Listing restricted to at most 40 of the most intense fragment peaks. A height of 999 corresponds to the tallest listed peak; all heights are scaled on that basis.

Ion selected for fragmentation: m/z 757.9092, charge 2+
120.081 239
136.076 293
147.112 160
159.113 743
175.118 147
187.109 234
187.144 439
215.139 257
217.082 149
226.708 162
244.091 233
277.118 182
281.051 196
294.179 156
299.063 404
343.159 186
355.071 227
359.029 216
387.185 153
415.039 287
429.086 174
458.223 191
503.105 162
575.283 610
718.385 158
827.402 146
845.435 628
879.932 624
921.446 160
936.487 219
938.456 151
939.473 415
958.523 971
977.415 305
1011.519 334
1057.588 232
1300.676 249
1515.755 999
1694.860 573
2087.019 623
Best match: TINEVIAENLEAAK
Confidence in the match: leaning
Neutral mass: 1513.804 Da
Fragment matches:
120.081 239 none
136.076 293 none
147.112 160 y1
159.113 743 none
175.118 147 none
187.109 234 none
187.144 439 a2
215.139 257 b2
217.082 149 none
226.708 162 none
244.091 233 none
277.118 182 none
281.051 196 none
294.179 156 none
299.063 404 none
343.159 186 int. NEV
355.071 227 none
359.029 216 none
387.185 153 none
415.039 287 none
429.086 174 none
458.223 191 b4
503.105 162 none
575.283 610 none
718.385 158 none
827.402 146 none
845.435 628 y8
879.932 624 none
921.446 160 none
936.487 219 none
938.456 151 none
939.473 415 none
958.523 971 y9
977.415 305 none
1011.519 334 none
1057.588 232 y10
1300.676 249 y12
1515.755 999 none
1694.860 573 none
2087.019 623 none

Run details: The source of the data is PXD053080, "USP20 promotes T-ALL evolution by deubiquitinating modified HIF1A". Origin (species): Homo sapiens. The sample: material: cell lysate immunoprecipitate; genotype: USP20-Flag overexpression; treatment: control IgG pull-down. Digestion of the proteins employed trypsin. For these measurements the instrument was Orbitrap Exploris 480. The peak lists were processed by MaxQuant, which moves fragments of known charge to their 1+ m/z.